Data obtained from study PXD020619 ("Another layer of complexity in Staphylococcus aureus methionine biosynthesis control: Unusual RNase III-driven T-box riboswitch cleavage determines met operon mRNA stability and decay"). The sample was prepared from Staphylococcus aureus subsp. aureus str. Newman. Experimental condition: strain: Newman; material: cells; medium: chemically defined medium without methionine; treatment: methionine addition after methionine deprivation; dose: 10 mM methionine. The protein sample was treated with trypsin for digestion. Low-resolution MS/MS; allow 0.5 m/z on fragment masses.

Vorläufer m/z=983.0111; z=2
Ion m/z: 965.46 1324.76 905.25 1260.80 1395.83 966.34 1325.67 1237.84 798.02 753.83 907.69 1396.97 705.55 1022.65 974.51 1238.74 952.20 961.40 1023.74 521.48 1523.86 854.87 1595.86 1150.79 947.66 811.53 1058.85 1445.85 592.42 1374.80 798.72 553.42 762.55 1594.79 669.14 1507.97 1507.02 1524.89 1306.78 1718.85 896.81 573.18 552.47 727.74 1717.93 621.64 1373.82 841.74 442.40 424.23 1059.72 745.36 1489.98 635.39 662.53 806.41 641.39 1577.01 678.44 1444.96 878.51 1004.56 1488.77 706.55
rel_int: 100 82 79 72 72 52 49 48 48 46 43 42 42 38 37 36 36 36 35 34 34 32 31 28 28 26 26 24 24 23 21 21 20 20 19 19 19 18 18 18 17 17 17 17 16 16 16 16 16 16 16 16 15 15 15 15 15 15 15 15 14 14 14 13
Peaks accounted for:
442.40	b5
521.48	y5
552.47	b6-H2O
553.42	b6-NH3
592.42	y6
641.39	b7
705.55	y7
706.55	y7+i
762.55	y15²⁺
798.02	y16²⁺
854.87	y17²⁺
905.25	y18²⁺
907.69	y9
1004.56	y10-H2O
1022.65	y10
1058.85	b11
1059.72	b11+i
1150.79	y11
1237.84	y12
1238.74	y12+i
1260.80	b13
1306.78	y13-H2O
1324.76	y13
1325.67	y13+i
1373.82	b14
1395.83	y14
1396.97	y14+i
1444.96	b15
1523.86	y15
1524.89	y15+i
1577.01	y16-H2O
1717.93	b18
1718.85	b18+i
Proposed peptides: {"GVTLAQASSKDSDIATTATK": "confident"}
Elemental formula: C81H141N23O33 | Monoisotopic mass: 1964.0062 Da | Precursor error: +0.7 ppm | Matched intensity: 58% | Bond coverage: 14 of 19 | From protein: Large ribosomal subunit protein uL18 (rplR, A6QJ76) | Protein positions: 50-69 | Species: Staphylococcus aureus | Observed mass: 1964.008 Da | Order not fixed by the main ion series: G1-V2, S12-D13, T16-A18, T19-K20